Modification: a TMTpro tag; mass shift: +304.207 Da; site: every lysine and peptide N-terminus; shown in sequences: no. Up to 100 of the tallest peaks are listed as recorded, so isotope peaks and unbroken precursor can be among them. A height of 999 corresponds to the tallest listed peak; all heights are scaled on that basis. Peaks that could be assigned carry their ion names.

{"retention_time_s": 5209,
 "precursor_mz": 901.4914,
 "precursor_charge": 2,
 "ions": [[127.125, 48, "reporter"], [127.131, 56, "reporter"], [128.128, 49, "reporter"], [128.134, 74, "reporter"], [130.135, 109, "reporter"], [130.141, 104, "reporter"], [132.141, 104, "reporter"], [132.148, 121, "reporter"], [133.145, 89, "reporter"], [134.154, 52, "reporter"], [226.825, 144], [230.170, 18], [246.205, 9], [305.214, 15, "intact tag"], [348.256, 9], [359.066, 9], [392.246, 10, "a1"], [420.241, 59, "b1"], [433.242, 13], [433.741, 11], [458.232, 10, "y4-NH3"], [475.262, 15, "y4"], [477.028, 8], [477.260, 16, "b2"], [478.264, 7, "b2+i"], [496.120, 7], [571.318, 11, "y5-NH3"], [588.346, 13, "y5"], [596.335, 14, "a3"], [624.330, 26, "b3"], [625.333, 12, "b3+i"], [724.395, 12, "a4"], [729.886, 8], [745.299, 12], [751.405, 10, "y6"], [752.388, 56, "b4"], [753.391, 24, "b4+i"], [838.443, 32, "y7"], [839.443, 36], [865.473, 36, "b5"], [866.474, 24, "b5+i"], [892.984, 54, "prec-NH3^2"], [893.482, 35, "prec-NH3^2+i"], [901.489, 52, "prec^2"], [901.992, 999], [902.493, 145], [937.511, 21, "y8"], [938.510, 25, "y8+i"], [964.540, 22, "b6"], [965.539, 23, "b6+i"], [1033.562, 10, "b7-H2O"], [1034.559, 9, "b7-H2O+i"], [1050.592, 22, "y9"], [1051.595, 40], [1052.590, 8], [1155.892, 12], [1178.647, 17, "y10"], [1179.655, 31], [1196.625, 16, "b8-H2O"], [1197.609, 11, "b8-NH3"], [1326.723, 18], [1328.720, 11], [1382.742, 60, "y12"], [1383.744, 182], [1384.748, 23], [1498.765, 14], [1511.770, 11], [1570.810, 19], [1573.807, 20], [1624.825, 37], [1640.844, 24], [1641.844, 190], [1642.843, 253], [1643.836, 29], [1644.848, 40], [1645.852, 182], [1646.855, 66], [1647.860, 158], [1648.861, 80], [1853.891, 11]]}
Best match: DGFQLVSYLTQAR [0.99]
Mods: only the fixed ones
Calculated mass: 1800.9695 Da
Matched intensity: 35%
Bonds covered: 9 of 12
Protein: Dipeptidyl anminopeptidase (Bd2519, Q6MK90)
Protein's organism: Bdellovibrio bacteriovorus
Measured neutral mass: 1800.968 Da
Stretches of unproven order: T10-R13

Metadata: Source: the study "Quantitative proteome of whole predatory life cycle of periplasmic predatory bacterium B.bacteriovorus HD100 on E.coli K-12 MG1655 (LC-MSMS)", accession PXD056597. The sample material stems from Bdellovibrio bacteriovorus HD100. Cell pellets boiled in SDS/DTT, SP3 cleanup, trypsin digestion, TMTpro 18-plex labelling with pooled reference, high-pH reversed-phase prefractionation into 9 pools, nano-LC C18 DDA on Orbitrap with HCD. The sample: strain: HD100 and K-12 MG1655; material: cell pellet; genotype: wild type; medium: Ca/HEPES buffer. Proteolysis: trypsin. Measured on Orbitrap Fusion Lumos.